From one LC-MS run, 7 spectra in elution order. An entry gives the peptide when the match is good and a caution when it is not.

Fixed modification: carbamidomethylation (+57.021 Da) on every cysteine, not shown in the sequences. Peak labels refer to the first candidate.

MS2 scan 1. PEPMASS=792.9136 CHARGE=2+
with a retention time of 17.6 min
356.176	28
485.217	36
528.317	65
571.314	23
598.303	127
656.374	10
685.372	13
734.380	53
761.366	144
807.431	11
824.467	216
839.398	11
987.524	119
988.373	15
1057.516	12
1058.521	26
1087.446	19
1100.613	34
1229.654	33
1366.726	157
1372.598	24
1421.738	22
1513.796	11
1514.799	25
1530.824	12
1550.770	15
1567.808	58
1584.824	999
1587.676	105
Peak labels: {"356.176": "b3", "485.217": "b4", "528.317": "y5", "598.303": "b5", "656.374": "y6", "761.366": "b6", "807.431": "y8-NH3", "824.467": "y8", "987.524": "y9", "1057.516": "b9", "1100.613": "y10", "1229.654": "y11", "1366.726": "y12", "1513.796": "y13", "1584.824": "p"}
Proposed sequence: AFHELYPAQPANVK - 99%
Explained intensity: 83% | Backbone bonds with an ion: 8 of 13 | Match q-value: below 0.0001

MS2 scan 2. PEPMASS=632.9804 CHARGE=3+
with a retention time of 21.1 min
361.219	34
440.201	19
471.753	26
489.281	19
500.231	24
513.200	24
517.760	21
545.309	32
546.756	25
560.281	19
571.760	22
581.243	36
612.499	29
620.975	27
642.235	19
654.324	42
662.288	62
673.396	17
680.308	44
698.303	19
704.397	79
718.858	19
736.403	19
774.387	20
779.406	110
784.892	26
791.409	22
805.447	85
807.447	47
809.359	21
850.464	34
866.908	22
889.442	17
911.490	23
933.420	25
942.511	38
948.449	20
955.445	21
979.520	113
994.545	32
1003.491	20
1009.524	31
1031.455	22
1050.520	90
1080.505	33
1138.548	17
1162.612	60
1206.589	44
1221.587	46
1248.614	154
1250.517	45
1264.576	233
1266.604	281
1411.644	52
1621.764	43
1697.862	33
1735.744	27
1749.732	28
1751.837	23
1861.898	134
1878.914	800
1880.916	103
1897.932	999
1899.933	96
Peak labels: {"471.753": "y8^2", "546.756": "b9^2", "581.243": "b5", "662.288": "b6-H2O", "680.308": "b6", "704.397": "y6", "805.447": "y7", "809.359": "b7-H2O", "866.908": "b15-H2O^2", "942.511": "y8", "955.445": "b8", "1411.644": "b12", "1621.764": "b14"}
Proposed sequence: EAEHNVFQHTFAPIEK - 90%
Explained intensity: 12% | Backbone bonds with an ion: 7 of 15 | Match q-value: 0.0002

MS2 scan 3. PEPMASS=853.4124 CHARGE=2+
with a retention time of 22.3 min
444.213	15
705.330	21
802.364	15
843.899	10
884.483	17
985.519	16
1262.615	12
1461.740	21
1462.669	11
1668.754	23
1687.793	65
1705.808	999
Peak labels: {"1461.740": "y13", "1462.669": "b13", "1705.808": "p"}
Proposed sequence: EDDRFDSGNEALLPK - 60%

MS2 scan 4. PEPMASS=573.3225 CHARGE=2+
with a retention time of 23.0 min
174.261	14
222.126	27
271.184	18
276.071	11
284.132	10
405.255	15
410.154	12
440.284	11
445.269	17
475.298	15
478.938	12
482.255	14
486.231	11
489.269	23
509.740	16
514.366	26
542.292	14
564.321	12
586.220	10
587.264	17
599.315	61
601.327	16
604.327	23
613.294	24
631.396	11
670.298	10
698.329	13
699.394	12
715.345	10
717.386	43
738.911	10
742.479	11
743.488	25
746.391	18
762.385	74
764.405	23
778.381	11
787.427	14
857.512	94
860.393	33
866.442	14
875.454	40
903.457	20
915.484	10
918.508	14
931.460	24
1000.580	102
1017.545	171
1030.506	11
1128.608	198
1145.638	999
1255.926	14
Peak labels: {"514.366": "y4", "564.321": "p-H2O^2", "742.479": "y6", "857.512": "y7", "1017.545": "y8", "1145.638": "p"}
Proposed sequence: KCDDLILLR - 90%
Explained intensity: 53% | Backbone bonds with an ion: 4 of 8 | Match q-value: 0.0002

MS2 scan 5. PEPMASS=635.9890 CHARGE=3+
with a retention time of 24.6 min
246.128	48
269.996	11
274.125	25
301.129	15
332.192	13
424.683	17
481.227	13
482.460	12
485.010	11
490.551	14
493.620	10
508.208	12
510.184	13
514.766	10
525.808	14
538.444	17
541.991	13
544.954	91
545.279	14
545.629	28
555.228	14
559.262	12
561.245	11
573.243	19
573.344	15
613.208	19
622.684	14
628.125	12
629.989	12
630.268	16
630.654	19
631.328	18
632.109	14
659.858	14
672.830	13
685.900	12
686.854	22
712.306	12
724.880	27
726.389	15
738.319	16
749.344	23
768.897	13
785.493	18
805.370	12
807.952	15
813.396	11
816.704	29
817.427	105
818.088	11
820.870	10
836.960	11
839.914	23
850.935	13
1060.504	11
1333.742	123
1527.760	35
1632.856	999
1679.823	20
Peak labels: {"246.128": "a2", "274.125": "b2", "332.192": "y3", "525.808": "y9^2", "544.954": "y15^3", "555.228": "b5-H2O", "561.245": "b10^2", "573.243": "b5", "573.344": "y5", "629.989": "p-H2O^3", "724.880": "y13^2", "785.493": "y7", "1333.742": "y12", "1632.856": "y15"}
Proposed sequence: CLPSDPADQHLVQLANK - 90%
Explained intensity: 65% | Backbone bonds with an ion: 7 of 16 | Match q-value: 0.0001

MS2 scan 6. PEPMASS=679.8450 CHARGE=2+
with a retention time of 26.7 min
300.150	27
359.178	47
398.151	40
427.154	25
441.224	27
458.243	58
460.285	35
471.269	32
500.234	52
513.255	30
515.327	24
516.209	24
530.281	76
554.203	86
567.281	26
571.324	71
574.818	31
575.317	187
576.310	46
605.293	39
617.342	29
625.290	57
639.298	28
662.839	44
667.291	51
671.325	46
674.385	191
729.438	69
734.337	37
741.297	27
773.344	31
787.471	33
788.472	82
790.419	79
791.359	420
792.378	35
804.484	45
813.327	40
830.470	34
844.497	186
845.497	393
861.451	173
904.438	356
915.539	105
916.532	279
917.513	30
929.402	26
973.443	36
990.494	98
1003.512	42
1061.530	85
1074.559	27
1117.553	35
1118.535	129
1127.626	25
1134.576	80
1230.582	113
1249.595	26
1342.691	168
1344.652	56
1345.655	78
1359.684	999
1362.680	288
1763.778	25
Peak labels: {"460.285": "y4", "554.203": "b6-H2O", "575.317": "y5", "667.291": "b7-H2O", "671.325": "p-NH3^2", "674.385": "y6", "787.471": "y7", "844.497": "y8", "915.539": "y9"}
Proposed sequence: EPGCAGLVDLATR - 90%
Explained intensity: 15% | Backbone bonds with an ion: 6 of 12 | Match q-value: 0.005

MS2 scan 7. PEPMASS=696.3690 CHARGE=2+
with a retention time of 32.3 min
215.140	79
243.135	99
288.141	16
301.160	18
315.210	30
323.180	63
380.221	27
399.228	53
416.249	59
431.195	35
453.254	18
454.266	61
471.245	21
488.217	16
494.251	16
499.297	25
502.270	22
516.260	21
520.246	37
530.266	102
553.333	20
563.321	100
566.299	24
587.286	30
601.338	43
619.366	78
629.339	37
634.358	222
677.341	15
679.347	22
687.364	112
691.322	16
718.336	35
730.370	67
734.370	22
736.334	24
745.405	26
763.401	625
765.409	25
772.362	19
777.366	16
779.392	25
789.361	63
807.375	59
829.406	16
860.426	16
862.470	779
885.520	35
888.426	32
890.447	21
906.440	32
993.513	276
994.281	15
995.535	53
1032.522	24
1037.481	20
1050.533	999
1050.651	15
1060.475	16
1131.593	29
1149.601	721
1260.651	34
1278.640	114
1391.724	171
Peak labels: {"215.140": "a2", "243.135": "b2", "288.141": "internal VGM", "399.228": "b4", "416.249": "y4", "431.195": "internal MVEA", "502.270": "a5", "530.266": "b5", "563.321": "y5", "566.299": "y11-H2O^2", "601.338": "a6", "629.339": "b6", "634.358": "y6", "687.364": "p-H2O^2", "763.401": "y7", "862.470": "y8", "993.513": "y9", "1032.522": "y10-H2O", "1050.533": "y10", "1131.593": "y11-H2O", "1149.601": "y11", "1278.640": "y12", "1391.724": "p"}
Proposed sequence: LEVGMVEAFTAPK - 99%
Explained intensity: 80% | Backbone bonds with an ion: 9 of 12 | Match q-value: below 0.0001

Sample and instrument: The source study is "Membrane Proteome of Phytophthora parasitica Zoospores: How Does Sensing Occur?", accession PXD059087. Sample origin: Phytophthora nicotianae. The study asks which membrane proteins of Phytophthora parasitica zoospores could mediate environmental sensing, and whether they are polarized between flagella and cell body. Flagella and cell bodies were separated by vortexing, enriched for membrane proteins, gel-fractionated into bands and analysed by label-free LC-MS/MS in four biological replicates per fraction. Experimental condition: material: zoospore flagella membrane fraction; time: zoospore stage; medium: V8 liquid medium, then 2% water agar for 7 days, zoospores released in water; extract: membrane-enriched (Mem-PER), SDS-PAGE gel band in-gel tryptic digest. The proteins were cleaved with trypsin. The mass spectrometer used for acquisition was timsTOF Pro.